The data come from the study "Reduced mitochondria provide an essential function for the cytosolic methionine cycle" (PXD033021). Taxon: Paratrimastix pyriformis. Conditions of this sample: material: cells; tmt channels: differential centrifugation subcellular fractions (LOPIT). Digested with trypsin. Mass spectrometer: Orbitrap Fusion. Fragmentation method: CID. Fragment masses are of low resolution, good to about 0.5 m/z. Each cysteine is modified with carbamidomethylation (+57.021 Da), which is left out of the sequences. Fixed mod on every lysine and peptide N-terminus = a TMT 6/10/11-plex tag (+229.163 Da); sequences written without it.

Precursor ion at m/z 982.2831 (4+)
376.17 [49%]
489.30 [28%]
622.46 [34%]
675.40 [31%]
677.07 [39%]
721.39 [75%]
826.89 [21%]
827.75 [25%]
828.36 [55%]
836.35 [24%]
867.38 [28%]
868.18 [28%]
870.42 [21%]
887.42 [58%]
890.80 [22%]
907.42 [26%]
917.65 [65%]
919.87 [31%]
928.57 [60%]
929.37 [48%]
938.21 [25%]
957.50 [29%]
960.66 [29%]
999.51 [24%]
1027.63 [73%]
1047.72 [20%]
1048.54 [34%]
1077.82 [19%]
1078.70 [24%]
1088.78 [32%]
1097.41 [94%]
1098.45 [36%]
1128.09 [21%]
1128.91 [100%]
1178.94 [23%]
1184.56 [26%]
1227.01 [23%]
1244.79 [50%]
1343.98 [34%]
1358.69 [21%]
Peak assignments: 376.17: y1 +K, 489.30: y2 +L, 675.40: y4 +DA, 887.42: y6 +LV, 867.38: y14++, 1077.82: y18++, 1128.09: y19++ +T, 1184.56: y20++ +L, 870.42: b8, 836.35: b16++, 1047.72: b20++, 1097.41: b21++ +V, 928.57: b18-H2O++
Candidate: VAGAITGANGESLSTLTTGYVPTADLADYLVDALK
Conf.: probable
Modifications: only the fixed ones
Formula: C169[13C]8H287N39[15N]2O58
Intensity explained: 32%
Bonds covered: 10 of 34
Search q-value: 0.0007
Species: Paratrimastix pyriformis
Residues whose order the peaks leave open: V1-A8, N9-T15, T18-Y20, P22-Y29, L30-V31, D32-A33